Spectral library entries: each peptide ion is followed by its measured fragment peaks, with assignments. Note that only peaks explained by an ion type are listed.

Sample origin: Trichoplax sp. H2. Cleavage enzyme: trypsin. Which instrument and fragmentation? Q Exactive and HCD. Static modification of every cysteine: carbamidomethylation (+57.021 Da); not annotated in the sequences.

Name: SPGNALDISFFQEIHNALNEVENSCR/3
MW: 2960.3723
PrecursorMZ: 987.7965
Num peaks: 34
224.1018 19 b(3)-H2O
242.1129 31 b(3)
269.1234 21 internal PGN
338.1454 16 b(4)-H2O
339.1308 25 b(4)-NH3
340.1591 14 internal PGNA
356.1554 58 b(4)
399.1995 16 a(5)
410.1671 80 b(5)-NH3
422.1823 15 y(3)
427.1917 62 b(5)
522.2644 18 b(6)-H2O
523.2493 17 b(6)-NH3
536.2192 28 y(4)
638.2760 22 b(7)-NH3
655.3072 30 b(7)
665.2681 21 y(5)
721.8264 16 y(12)²⁺
751.3690 16 b(8)-NH3
764.3335 25 y(6)
768.3886 20 b(8)
980.4655 21 y(16)²⁺
1007.4227 26 y(8)
1097.5007 23 y(18)²⁺
1120.4954 26 y(9)
1191.5403 27 y(10)
1203.0299 25 y(20)-NH3²⁺
1211.5515 27 y(20)²⁺
1268.0947 60 y(21)²⁺
1303.6351 20 y(22)²⁺
1305.5944 59 y(11)
1306.5873 69 y(11) iso1
1389.6469 53 b(13)-NH3
1442.6549 100 y(12)
Confidence in the match: secure

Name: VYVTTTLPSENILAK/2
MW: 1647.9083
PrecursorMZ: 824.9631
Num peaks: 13
129.1020 14 y(1)-H2O
136.0755 35 Y immonium
147.1123 6 y(1)
201.1238 28 y(2)-NH3
235.1437 52 a(2)
263.1389 71 b(2)
314.2056 9 y(3)-NH3
362.2064 10 b(3)
871.4870 100 y(8)
984.5767 8 y(9)
1085.6224 12 y(10)
1186.6689 14 y(11)
1287.7112 23 y(12)
Confidence in the match: secure

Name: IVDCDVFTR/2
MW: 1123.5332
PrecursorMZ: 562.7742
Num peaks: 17
86.0969 100 L/I immonium
88.0400 1 D immonium
120.0805 6 F immonium
175.1187 12 y(1)
185.1645 42 a(2)
187.1070 3 internal VD-CO
213.1587 8 b(2)
215.1017 1 internal VD
276.0651 1 internal DC
391.0909 1 internal DCD
423.2325 2 y(3)
522.3006 5 y(4)
603.2349 1 b(5)
637.3289 2 y(5)
797.3520 6 y(6)
912.3851 21 y(7)
1011.4463 2 y(8)
Confidence in the match: secure

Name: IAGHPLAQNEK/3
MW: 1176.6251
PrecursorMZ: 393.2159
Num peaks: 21
70.0658 11 P immonium
84.0450 2 E-H2O immonium
84.0814 20 K-NH3 immonium
86.0969 100 L/I immonium
102.0554 4 E immonium
110.0715 40 H immonium
129.1023 36 y(1)-H2O
130.0863 14 y(1)-NH3
147.1127 18 y(1)
157.1336 4 a(2)
167.0928 5 internal GH-CO
183.1491 5 internal PL-CO
185.1281 1 b(2)
195.0876 8 internal GH
211.1434 5 internal PL
266.1243 15 internal AGH
390.1974 1 y(3)
410.2410 2 internal PLAQ
459.7412 1 y(8)-H2O²⁺
589.2933 1 y(5)
799.4293 2 y(7)
Confidence in the match: secure